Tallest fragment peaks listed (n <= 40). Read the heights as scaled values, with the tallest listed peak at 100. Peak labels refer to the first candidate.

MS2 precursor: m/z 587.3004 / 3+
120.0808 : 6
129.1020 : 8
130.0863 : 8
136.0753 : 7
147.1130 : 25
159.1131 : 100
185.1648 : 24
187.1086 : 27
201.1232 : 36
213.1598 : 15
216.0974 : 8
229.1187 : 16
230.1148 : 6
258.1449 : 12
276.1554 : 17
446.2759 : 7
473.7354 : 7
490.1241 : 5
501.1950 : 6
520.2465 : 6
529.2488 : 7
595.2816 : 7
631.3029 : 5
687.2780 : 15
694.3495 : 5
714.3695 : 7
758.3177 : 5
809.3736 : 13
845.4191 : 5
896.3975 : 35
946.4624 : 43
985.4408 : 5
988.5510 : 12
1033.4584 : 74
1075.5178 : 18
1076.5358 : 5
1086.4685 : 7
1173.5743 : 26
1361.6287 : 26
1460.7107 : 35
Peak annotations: 147.1130 y1 +K; 276.1554 y2 +E; 595.2816 y5 +FGD; 694.3495 y6 +V; 809.3736 y7 +D; 896.3975 y8 +S; 1033.4584 y9 +H; 1361.6287 y12 +TNI; 1460.7107 y13 +V; 187.1086 b2 +SV; 129.1020 y1-H2O; 130.0863 y1-NH3; 258.1449 y2-H2O; 159.1131 a2; 185.1648 int VI-CO; 201.1232 int VT; 213.1598 int VI; 216.0974 int TN; 120.0808 Imm-F
Sequence: SVIVTNIHSDVFGDEK - confident, 99%
Molecular formula: C77H122N20O27; Intensity explained: 69%; Backbone bonds with an ion: 10 of 15; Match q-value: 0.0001; Species: Trichoplusia ni; Measured neutral mass: 1758.879 Da; Stretches of unproven order: S1-V2, T5-I7, F12-D14

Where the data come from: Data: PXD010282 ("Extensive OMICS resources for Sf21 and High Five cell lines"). Species listed for the study: Spodoptera frugiperda and Trichoplusia ni. Conditions of this sample: strain: High Five; material: cells; extract: tryptic peptides, high pH reversed-phase prefractionated; method: MaxQuant Andromeda peak list, HCD FTMS. Protease: trypsin. Fragment m/z values are singly charged equivalents where a charge could be assigned, and as recorded otherwise.